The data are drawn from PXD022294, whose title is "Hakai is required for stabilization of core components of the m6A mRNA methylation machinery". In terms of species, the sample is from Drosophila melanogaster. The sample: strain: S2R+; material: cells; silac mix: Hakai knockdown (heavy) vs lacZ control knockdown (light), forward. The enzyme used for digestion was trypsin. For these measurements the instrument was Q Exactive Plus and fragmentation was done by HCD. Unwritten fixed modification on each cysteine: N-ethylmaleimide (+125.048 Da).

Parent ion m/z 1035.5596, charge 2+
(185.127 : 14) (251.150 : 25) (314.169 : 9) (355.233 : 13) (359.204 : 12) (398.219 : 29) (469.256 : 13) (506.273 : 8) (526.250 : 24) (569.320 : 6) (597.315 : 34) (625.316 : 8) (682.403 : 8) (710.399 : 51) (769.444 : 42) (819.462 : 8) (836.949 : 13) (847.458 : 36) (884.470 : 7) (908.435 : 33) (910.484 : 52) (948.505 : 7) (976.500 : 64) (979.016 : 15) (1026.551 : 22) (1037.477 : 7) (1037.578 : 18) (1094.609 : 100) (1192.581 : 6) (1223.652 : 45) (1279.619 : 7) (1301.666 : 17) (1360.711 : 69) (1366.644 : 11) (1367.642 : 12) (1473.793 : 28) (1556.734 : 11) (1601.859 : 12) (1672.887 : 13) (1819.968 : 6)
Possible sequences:
#1 LHFAQLHEPIDTLAEAVR(+10) (prob. 99%)
Modifications: a heavy SILAC label on R18
Theoretical neutral mass: 2069.0933 Da
Mass error: +5.5 ppm
Share of listed intensity explained: 83%
Bonds covered: 12 of 17
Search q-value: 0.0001
Measured neutral mass: 2069.105 Da
Order not fixed by the main ion series: P9-I10, T12-E15, A16-V17
Peak assignments: 185.127 y1; 355.233 y3; 769.444 y7; 884.470 y8; 1094.609 y10; 1223.652 y11; 1360.711 y12; 1473.793 y13; 1601.859 y14; 1672.887 y15; 836.949 y15 2+; 1819.968 y16; 910.484 y16 2+; 979.016 y17 2+; 251.150 b2; 398.219 b3; 469.256 b4; 597.315 b5; 710.399 b6; 847.458 b7; 976.500 b8; 1301.666 b11; 569.320 a5; 682.403 a6; 819.462 a7; 948.505 a8; 1026.551 prec-H2O 2+; 314.169 int(LAE)